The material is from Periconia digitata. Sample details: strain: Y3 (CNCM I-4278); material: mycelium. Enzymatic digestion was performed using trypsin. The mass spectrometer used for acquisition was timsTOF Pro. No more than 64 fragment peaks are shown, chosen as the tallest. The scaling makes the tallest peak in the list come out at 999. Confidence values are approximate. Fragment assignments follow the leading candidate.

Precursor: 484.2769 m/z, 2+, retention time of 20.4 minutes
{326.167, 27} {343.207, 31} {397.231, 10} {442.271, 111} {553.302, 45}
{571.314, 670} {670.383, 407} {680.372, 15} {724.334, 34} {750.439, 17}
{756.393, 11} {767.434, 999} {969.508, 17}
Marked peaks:
m/z 767.434: y7
m/z 571.314: y5
m/z 670.383: y6
m/z 442.271: y4
m/z 553.302: y5-H2O
m/z 343.207: y3
m/z 326.167: PVE internal
Putative IDs:
1. SLPVEVAPR	0.99
Mods: none; Molecular formula: C43H74N12O13; Calculated monoisotopic mass: 966.5498 Da; Backbone bonds with an ion: 5 of 8; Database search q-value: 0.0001; Protein match: NAD-dependent epimerase/dehydratase domain-containing protein (PDIGIT_LOCUS1920, A0A9W4XKY6); Location: 371-379